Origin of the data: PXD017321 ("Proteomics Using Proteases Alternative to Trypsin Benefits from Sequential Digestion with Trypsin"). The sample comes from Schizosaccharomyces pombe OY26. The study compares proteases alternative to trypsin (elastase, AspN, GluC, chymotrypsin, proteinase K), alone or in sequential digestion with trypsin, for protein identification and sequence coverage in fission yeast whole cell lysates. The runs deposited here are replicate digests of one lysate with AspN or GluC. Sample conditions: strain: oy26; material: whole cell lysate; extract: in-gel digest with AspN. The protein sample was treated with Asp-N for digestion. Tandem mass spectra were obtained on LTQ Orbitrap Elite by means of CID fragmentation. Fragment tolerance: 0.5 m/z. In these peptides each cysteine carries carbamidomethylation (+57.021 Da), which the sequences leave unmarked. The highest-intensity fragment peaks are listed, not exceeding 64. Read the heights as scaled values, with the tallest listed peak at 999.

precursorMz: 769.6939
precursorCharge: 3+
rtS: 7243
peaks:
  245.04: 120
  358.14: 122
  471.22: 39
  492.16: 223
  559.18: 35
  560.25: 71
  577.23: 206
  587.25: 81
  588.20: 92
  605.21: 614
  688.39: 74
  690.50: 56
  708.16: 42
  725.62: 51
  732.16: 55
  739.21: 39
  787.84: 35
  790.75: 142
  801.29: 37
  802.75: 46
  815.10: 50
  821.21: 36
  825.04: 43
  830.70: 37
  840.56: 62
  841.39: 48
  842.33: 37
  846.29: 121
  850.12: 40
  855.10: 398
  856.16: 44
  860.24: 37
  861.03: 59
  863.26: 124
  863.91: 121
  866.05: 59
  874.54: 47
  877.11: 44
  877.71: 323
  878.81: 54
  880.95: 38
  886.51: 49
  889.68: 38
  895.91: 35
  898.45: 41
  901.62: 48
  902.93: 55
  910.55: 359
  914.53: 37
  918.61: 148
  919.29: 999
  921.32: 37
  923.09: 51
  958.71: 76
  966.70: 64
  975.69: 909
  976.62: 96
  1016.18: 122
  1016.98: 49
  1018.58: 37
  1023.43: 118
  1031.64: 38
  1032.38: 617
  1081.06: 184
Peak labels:
690.50: y12^2
790.75: y14^2
855.10: y15^2
919.29: y16^2
975.69: y17^2
1032.38: y18^2
245.04: b2
358.14: b3
471.22: b4
923.09: b16^2
1016.18: b18^2
560.25: y5-H2O
846.29: y15-H2O^2 or y15-NH3^2
1023.43: y18-H2O^2 or y18-NH3^2
Likeliest peptide: DELLQEAEAYARRIADGEEE
ID confidence: probable, 90%
Mods: none
Chemical formula: C96H151N27O39
Theoretical neutral mass: 2306.0662 Da
Intensity explained: 47%
Cleavages seen: 8 of 19
Protein match: Probable proteasome subunit alpha type-7 (pre10, O59770)
Protein positions: 228-247
Taxon: Schizosaccharomyces pombe
Stretches of unproven order: D1-E2, A7-E8, A9-D16, G17-E18